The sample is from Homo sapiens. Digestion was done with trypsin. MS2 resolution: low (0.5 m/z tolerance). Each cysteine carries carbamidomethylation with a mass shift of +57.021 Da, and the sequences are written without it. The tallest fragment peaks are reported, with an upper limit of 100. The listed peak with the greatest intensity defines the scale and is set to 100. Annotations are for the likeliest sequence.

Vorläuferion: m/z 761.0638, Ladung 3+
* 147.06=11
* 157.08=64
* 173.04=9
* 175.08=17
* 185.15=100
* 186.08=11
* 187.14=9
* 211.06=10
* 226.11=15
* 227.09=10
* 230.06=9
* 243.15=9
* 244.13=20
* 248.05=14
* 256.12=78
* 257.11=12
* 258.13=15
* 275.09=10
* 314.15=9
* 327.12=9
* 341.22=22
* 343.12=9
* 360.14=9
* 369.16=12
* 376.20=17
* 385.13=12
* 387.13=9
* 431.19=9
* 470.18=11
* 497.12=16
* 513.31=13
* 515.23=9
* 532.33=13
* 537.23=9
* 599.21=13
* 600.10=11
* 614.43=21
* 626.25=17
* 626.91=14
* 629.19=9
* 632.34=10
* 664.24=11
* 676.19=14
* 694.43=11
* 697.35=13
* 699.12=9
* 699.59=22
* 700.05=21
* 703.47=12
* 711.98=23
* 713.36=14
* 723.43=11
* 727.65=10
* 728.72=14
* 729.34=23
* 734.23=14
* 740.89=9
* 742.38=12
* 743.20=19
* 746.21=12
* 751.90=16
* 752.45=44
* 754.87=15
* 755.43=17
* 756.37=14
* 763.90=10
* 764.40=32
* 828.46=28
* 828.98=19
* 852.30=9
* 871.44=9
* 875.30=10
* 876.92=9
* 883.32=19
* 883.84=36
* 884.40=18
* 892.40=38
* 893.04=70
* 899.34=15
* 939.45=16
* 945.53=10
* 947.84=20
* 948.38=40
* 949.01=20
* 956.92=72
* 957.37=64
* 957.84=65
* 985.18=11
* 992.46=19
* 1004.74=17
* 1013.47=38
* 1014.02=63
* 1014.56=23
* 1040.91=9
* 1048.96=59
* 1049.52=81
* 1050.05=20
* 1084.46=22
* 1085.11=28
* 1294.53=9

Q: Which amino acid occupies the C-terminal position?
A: Lysine (K)

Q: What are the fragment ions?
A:
y1 +K	147.06
y2 +Q	275.09
y3 +T	376.20
y4 +H	513.31
y5 +T	614.43
y6 +V	713.36
y12^2	699.59
y13^2 +E	763.90
y14^2 +E	828.46
y15^2 +Q	892.40
y16^2 +E	956.92
y17^2 +L	1013.47
y18^2 +A	1049.52
b2 +LA	185.15
b3 +A	256.12
b4 +L	369.16
b6 +EQ	626.25
y2-17	258.13
a2	157.08
b10 or y19^2	1084.46

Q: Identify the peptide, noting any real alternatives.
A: LAALEQEEAEAREKVTHTQK (very strong, 99%)